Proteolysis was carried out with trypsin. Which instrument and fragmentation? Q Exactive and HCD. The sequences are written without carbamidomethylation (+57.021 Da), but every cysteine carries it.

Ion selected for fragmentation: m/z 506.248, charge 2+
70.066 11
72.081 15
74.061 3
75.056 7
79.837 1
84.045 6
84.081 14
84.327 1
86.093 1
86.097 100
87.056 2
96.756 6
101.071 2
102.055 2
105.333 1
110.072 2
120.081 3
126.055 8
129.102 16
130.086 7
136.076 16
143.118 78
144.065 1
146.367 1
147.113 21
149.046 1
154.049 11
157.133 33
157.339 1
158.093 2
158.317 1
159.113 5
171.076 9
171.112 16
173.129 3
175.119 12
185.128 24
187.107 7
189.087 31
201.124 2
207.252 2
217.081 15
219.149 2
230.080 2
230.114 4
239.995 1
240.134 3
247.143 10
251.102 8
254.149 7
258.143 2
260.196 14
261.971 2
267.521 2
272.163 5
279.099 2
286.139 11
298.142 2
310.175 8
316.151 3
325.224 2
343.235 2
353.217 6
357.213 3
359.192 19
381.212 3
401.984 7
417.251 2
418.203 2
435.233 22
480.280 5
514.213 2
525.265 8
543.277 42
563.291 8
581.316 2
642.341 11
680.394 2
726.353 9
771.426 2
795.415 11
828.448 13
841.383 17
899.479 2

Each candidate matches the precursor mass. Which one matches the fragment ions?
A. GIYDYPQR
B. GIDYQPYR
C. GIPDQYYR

B
Counting the matched b and y ions gives 4 for A, 7 for B and 3 for C.

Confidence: confident
Fragment assignments:
70.066	imm. P
84.045	imm. Q-NH3
86.097	imm. L/I
101.071	imm. Q
136.076	imm. Y
143.118	a2
158.093	y1-NH3
171.112	b2
175.119	y1
258.143	a3
286.139	b3
418.203	y3-NH3
435.233	y3
563.291	y4
726.353	y5
841.383	y6
Likely co-fragmented peptide: IASVVPSPDK, charge 2, m/z 506.79; its peaks: y1 147.113, b2 185.128, y3 359.192, y5 543.277, y6 642.341, y8 828.448, y9 899.479